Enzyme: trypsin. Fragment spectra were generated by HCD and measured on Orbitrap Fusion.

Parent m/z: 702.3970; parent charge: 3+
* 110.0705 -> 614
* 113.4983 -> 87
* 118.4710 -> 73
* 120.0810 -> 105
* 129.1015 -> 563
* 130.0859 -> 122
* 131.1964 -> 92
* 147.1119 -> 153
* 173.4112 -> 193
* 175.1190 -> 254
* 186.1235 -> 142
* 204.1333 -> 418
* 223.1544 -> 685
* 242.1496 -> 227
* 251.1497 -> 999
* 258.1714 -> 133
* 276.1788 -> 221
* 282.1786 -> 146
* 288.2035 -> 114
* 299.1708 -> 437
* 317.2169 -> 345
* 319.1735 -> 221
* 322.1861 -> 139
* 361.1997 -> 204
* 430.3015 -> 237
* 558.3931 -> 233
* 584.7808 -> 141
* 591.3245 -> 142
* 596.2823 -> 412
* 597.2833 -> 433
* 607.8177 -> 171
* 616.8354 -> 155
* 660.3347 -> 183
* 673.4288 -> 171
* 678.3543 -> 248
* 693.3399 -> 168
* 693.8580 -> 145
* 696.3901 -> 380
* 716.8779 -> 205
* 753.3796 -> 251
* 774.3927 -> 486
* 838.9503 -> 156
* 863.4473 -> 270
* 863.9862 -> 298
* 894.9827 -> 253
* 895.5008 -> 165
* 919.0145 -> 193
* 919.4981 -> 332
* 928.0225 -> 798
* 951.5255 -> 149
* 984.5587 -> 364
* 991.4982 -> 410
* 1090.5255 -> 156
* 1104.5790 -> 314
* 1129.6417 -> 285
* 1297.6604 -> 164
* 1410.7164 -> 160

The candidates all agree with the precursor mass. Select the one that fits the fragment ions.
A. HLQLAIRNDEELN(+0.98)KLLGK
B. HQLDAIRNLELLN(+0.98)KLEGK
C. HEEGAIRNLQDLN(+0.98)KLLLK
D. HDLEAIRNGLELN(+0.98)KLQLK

Candidate A: HLQLAIRNDEELN(+0.98)KLLGK.

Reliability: 99%
Annotation: 251.1497 -> b2, 928.0225 -> y16^2, 223.1544 -> a2, 110.0705 -> imm(H), 129.1015 -> y1-H2O, 774.3927 -> b13^2, 204.1333 -> y2, 696.3901 -> p-H2O^3, 984.5587 -> y17^2, 317.2169 -> y3, 919.4981 -> y16-NH3^2, 863.9862 -> y15^2, 894.9827 -> b15^2, 430.3015 -> y4, 558.3931 -> y5, 242.1496 -> LQ internal, 716.8779 -> b12^2, 361.1997 -> b3-H2O, 919.0145 -> y16-H2O^2, 660.3347 -> b11^2, 673.4288 -> y6, 147.1119 -> y1, 951.5255 -> b16^2, 186.1235 -> y2-H2O, 130.0859 -> y1-NH3